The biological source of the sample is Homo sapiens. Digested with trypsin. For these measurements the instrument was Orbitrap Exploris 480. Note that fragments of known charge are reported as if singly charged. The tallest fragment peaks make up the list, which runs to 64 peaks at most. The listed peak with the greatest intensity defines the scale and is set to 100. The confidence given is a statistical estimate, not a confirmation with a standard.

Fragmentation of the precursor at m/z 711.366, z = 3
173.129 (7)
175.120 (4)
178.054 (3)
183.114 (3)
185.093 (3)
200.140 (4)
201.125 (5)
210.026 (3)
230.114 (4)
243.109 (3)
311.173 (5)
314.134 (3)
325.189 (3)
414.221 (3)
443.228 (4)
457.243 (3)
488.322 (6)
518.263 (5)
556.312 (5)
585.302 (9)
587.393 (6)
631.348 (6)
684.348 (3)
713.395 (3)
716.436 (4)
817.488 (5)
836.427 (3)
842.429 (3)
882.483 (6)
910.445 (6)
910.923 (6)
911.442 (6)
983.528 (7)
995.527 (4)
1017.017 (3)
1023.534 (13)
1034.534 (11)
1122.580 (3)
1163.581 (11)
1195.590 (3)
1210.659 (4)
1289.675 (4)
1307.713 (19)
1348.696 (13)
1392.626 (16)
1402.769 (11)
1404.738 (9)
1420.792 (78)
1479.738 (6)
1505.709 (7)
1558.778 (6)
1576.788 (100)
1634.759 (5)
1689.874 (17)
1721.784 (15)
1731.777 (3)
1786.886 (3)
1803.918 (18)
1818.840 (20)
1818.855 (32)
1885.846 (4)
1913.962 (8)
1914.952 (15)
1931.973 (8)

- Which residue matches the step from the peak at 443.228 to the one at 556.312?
  Peak-to-peak difference 113.084; matches leucine or isoleucine (L/I), residue mass 113.084.

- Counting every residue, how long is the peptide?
  Peptide length = 18 residues.

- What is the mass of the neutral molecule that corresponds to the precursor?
  The calculation (m/z − 1.00728) × 3 returns 2131.076 Da.

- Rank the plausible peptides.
  VTQNLPMK[+57.0215]EGC[+57.0215]TEVSLLR
Assignment confidence: good

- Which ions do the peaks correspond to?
  173.129,a(2)
175.120,y(1)
183.114,b(2)-H2O
201.125,b(2)
230.114,internal TQ
243.109,internal QN
311.173,b(3)-H2O
325.189,internal NLP
414.221,internal PMK[+57.0215]
443.228,b(4)
457.243,internal TQNL
488.322,y(4)
556.312,b(5)
587.393,y(5)
716.436,y(6)
817.488,y(7)
1017.017,y(17)++
1034.534,y(9)
1163.581,y(10)
1348.696,y(11)
1479.738,y(12)
1558.778,y(13)-H2O
1576.788,y(13)
1689.874,y(14)
1786.886,y(15)-NH3
1803.918,y(15)
1913.962,y(16)-H2O
1914.952,y(16)-NH3
1931.973,y(16)

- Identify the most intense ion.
  The peak at m/z 1576.788 comes from y(13), that is, the last 13 residues (PMKEGCTEVSLLR), charge 1+.

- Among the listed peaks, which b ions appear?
  b2, b4 and b5.

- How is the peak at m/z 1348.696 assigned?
  Ion y(11) is the peak at m/z 1348.696: the last 11 residues (KEGCTEVSLLR), charge 1+.

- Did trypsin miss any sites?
  No.